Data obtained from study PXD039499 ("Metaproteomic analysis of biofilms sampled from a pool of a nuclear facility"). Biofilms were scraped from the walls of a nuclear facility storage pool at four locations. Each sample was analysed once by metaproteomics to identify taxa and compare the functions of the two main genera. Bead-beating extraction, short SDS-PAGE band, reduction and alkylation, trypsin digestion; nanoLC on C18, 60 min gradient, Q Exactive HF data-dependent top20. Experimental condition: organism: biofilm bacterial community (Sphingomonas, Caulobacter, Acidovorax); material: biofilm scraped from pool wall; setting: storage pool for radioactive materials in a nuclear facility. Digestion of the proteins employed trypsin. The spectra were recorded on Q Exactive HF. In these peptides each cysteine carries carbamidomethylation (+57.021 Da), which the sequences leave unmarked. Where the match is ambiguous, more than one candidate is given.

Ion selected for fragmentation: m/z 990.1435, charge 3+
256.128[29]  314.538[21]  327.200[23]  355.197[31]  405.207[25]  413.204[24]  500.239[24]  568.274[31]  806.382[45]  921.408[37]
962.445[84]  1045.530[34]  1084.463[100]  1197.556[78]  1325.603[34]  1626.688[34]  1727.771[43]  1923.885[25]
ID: TPGVYAAAVSGAPVTDWQLYDTHYTER
Conf.: 0.90
Modifications: none; Molecular formula: C134H194N34O43; Share of listed intensity explained: 94%; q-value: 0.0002; Precursor neutral mass: 2967.409 Da
Identified fragments:
  256.128 b3
  327.200 a4
  355.197 b4
  405.207 y3
  413.204 int. PVTD
  568.274 y4
  806.382 y6
  921.408 y7
  962.445 y15^2
  1045.530 b12
  1084.463 y8
  1197.556 y9
  1325.603 y10
  1626.688 y12
  1727.771 y13
  1923.885 y15